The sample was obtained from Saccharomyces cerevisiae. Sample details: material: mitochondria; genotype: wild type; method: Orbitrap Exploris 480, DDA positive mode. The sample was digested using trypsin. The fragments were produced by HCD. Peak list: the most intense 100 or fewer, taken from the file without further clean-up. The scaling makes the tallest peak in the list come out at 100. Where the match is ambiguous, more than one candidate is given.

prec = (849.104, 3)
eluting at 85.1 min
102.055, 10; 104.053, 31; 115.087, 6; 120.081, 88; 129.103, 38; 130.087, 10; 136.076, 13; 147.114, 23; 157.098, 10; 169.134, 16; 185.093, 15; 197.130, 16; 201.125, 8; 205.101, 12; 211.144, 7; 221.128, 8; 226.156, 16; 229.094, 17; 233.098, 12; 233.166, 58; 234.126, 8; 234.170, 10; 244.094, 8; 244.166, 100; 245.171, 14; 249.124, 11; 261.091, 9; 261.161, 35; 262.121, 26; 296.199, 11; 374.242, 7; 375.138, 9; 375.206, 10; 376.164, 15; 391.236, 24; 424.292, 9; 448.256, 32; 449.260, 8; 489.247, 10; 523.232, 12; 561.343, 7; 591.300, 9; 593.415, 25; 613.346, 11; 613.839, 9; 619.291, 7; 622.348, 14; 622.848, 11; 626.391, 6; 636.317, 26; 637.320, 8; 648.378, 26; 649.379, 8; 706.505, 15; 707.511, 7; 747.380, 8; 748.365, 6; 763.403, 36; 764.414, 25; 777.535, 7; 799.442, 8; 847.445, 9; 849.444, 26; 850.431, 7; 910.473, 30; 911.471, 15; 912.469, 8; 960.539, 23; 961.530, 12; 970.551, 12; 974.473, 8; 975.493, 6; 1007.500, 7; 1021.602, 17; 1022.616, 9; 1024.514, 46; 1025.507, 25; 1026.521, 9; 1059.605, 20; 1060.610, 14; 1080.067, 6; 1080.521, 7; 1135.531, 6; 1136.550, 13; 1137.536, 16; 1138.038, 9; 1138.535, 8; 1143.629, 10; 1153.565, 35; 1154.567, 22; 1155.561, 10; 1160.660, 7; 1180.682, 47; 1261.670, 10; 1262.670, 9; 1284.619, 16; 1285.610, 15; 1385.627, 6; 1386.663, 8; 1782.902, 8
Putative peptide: IFNNFKPVVTTMENFDSLGFPK
Probability: 99%
Formula: C119H177N27O33S; Matched intensity: 71%; Taxon: Saccharomyces cerevisiae; Residues whose order the peaks leave open: I1-F2, K6-V8
Annotation: y1 at 147.114, y2 at 244.166, y3 at 391.236, y4 at 448.256, y5 at 561.343, y6 at 648.378, y7 at 763.403, y8 at 910.473, y9 at 1024.514, y10 at 1153.565, y11 at 1284.619, y12 at 1385.627, b2 at 261.161, b3 at 375.206, b4 at 489.247, b5 at 636.317, b8 at 960.539, b9 at 1059.605, b10 at 1160.660, b15 at 1782.902, y1-H2O at 129.103, y1-NH3 at 130.087, y2-H2O at 226.156, y9-NH3 at 1007.500, y10-H2O at 1135.531, y10-NH3 at 1136.550, b5-NH3 at 619.291, b6-NH3 at 747.380, b10-NH3 at 1143.629, b11-H2O++ at 622.348, a2 at 233.166, PV-CO internal at 169.134, PV internal at 197.130, VT internal at 201.125, TM-CO internal at 205.101, NN internal at 229.094, TM internal at 233.098, FN-CO internal at 234.126, EN internal at 244.094, ME internal at 261.091, FN internal at 262.121, PVV internal at 296.199, MEN internal at 375.138, FNN internal at 376.164, KPVV internal at 424.292, FNNF internal at 523.232, imm E at 102.055, imm M at 104.053, imm F at 120.081, a2 isotope at 234.170, y2 isotope at 245.171, y4 isotope at 449.260, b11-H2O++ isotope at 622.848, b5 isotope at 637.320, y6 isotope at 649.379, y8 isotope at 911.471, y8 2nd isotope at 912.469, b9 isotope at 1060.610, y10 isotope at 1154.567, y10 2nd isotope at 1155.561